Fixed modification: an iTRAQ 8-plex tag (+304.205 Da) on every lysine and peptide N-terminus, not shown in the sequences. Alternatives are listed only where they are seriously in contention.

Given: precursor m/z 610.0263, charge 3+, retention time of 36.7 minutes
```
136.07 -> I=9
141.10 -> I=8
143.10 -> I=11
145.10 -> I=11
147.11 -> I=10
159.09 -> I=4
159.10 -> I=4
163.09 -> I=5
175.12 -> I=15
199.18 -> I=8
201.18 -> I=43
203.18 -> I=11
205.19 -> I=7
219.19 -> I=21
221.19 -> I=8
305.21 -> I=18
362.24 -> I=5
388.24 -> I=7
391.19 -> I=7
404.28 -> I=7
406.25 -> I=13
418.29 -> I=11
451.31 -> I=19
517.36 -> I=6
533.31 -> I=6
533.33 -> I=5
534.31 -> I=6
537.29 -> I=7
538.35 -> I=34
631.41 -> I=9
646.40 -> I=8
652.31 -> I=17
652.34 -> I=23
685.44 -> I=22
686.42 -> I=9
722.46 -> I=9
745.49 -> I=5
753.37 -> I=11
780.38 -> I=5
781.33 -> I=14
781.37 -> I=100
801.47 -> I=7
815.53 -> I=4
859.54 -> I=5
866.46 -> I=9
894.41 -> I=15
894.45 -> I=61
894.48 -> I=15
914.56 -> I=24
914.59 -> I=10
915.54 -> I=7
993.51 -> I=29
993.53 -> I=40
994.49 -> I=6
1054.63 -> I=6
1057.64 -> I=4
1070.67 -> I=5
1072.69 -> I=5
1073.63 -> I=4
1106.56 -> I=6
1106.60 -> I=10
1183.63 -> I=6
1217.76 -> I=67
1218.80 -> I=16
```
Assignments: y1 = 451.31, y2 = 538.35, y4 = 722.46, y9^2 = 646.40, b1 = 406.25, b2 = 537.29, b3 = 652.34, b4 = 781.37, b5 = 894.45, b6 = 993.53, b7 = 1106.60, a4 = 753.37, a5 = 866.46
Best match: TMDEIVLIASK
Estimated probability: 99%
Mods: only the fixed ones; Chemical formula: C67[13C]14H142N18[15N]2O24S; Theoretical neutral mass: 1827.0637 Da; Error: -3.6 ppm; Intensity explained: 37%; Cleavages seen: 9 of 10; From protein: Probable molybdenum cofactor guanylyltransferase (mobA, A0A097QU25); Position in protein: 41-51

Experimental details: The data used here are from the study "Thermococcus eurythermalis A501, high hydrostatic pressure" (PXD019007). This sample is of Thermococcus eurythermalis origin. The sample: strain: A501; material: cells; medium: Thermococcales rich medium; genome: CP008887-CP008888. The sample was digested using trypsin. The instrument used was TripleTOF 5600.